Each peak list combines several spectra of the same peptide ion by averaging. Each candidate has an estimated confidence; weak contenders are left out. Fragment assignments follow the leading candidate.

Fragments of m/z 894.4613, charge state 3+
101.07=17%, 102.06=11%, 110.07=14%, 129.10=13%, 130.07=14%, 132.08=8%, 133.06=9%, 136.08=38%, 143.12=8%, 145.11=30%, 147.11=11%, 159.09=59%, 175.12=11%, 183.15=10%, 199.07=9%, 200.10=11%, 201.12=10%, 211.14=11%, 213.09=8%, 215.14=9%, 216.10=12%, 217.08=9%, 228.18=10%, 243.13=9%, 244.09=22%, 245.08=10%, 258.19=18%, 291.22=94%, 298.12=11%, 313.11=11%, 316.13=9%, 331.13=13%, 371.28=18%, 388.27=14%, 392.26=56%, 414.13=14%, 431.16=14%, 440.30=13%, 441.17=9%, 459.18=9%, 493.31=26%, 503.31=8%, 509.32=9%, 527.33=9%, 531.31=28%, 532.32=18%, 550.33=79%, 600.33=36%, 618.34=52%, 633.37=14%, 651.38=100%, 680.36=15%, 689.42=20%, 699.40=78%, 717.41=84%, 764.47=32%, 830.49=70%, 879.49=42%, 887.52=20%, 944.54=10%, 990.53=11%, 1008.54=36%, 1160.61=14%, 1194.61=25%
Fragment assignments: 651.38 = y5 | 291.22 = y1 | 717.41 = b5 | 550.33 = y4 | 699.40 = b5-H2O | 830.49 = b6 | 159.09 = imm. W | 392.26 = y2 | 618.34 = b4 | 879.49 = y7 | 600.33 = b4-H2O | 1008.54 = y8 | 764.47 = y6 | 145.11 = tag ion | 531.31 = b3 | 493.31 = y3 | 1194.61 = y9 | 244.09 = internal DQ | 887.52 = b7 | 689.42 = a5 | 258.19 = b1 | 371.28 = b2 | 532.32 = y4-H2O | 101.07 = imm. Q | 633.37 = y5-H2O | 431.16 = internal WED | 1160.61 = b10 | 331.13 = internal GGTD | 216.10 = internal GGT | 102.06 = imm. E | 298.12 = internal WE-H2O | 200.10 = internal QA | 990.53 = y8-H2O | 944.54 = b8 | 245.08 = internal ED | 316.13 = internal WE | 215.14 = internal IT | 199.07 = internal TD-H2O | 217.08 = internal TD | 503.31 = a3
Hits:
1. [iTRAQ4plex]-LLC[Carbamidomethyl]SVIGGTDQAQWEDITGTTK[iTRAQ4plex] (high)
Calculated monoisotopic mass: 2680.3622 Da
Bond coverage: 18 of 21
Residues the ladder does not order: T9-D10, Q11-Q13

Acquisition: Sample source (organism): Plasmodium falciparum. MS2 fragmentation method: HCD.